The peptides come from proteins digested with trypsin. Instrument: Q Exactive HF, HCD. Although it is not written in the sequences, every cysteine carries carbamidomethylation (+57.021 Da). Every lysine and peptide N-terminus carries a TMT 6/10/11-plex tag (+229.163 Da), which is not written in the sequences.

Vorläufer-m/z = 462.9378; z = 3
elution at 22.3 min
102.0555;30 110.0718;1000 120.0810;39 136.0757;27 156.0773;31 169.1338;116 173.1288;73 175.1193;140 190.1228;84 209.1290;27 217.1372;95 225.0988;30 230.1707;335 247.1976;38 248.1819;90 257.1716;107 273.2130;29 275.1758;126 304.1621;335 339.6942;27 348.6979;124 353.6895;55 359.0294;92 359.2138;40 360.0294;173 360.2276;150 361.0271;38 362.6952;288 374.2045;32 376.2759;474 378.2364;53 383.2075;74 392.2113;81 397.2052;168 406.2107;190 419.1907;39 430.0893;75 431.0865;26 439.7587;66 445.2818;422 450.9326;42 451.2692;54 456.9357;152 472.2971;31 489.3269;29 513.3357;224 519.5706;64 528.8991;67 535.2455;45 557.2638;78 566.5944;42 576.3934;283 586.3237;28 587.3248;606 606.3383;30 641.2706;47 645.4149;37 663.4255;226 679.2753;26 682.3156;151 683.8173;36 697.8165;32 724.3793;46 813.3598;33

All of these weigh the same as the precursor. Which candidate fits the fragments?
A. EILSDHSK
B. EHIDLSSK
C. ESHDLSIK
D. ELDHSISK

(D)
b and y ion matches: 3 for A, 5 for B, 4 for C and 9 for D.

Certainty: secure
Assigned peaks:
110.0718 → imm H
587.3248 → b3
376.2759 → y1
230.1707 → cleaved tag
362.6952 → b4++
576.3934 → y3
663.4255 → y4
406.2107 → b5++
397.2052 → b5-H2O++
456.9357 → precursor-H2O+++
353.6895 → b4-H2O++
724.3793 → b4
359.2138 → b1
645.4149 → y4-H2O
472.2971 → b2
225.0988 → int. HS
102.0555 → imm E